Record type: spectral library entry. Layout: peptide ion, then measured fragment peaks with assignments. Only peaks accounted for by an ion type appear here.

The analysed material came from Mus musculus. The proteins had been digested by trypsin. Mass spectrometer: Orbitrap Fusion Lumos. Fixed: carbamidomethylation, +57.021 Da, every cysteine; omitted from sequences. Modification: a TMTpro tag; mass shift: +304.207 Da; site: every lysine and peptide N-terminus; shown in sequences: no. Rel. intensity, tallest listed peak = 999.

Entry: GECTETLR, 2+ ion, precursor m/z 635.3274
peak 102.056 117 "immonium E"
peak 112.088 118 "immonium R-NH3"
peak 158.093 186 "y1-NH3+"
peak 175.120 999 "y1+"
peak 288.205 150 "y2+"
peak 305.216 176 "whole tag"
peak 389.252 373 "y3+"
peak 491.279 143 "b2+"
peak 518.296 105 "y4+"
peak 619.341 152 "y5+"
peak 651.313 137 "b3+"
peak 752.356 156 "b4+"
peak 779.376 271 "y6+"
peak 881.404 249 "b5+"
peak 964.445 108 "b6-H2O+"
peak 982.454 147 "b6+"
How sure: 99%